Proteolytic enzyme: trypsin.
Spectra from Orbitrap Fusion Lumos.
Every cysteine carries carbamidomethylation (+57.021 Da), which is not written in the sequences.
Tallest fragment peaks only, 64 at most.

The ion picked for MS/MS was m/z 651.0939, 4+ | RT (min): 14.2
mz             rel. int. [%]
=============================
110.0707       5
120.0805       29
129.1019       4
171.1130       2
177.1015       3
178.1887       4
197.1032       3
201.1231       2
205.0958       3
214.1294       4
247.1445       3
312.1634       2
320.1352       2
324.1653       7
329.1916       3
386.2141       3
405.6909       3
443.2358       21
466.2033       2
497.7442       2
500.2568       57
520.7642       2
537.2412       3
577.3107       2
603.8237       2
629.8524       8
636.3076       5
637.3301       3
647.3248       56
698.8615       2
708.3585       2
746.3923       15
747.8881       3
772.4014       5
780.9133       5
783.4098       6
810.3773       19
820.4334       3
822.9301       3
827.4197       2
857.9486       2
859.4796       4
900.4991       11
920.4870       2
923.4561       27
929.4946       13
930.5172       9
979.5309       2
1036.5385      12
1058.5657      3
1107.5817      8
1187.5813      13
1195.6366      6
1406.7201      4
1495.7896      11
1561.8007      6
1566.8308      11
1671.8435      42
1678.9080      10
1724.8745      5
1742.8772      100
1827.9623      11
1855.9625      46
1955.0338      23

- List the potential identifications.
  GRPGPETDLLAVAEHQALVFGGGPGR (confident, 99%)

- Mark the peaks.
  110.0707: imm(H) | 120.0805: imm(F) | 171.1130: internal AV | 177.1015: internal FG-CO | 197.1032: b2-NH3 | 205.0958: internal FG | 214.1294: b2 | 247.1445: internal VF | 312.1634: y3-NH3 | 324.1653: y7 2+ | 329.1916: y3 | 386.2141: y4 | 405.6909: b8 2+ | 443.2358: y5 | 466.2033: internal AEHQ | 500.2568: y6 | 603.8237: b12 2+ | 647.3248: y7 | 746.3923: y8 | 747.8881: y15 2+ | 772.4014: b15 2+ | 783.4098: y16 2+ | 810.3773: b8 | 827.4197: b16-H2O 2+ | 859.4796: y9 | 923.4561: b9 | 930.5172: y10 | 1036.5385: b10 | 1058.5657: y11 | 1107.5817: b11 | 1195.6366: y12 | 1406.7201: b14 | 1671.8435: b16 | 1678.9080: y17 | 1724.8745: b17-H2O | 1742.8772: b17 | 1827.9623: a18 | 1855.9625: b18 | 1955.0338: b19

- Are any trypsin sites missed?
  None.

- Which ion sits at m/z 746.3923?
  It is y8 at m/z 746.3923: the last 8 residues (VFGGGPGR), charge 1+.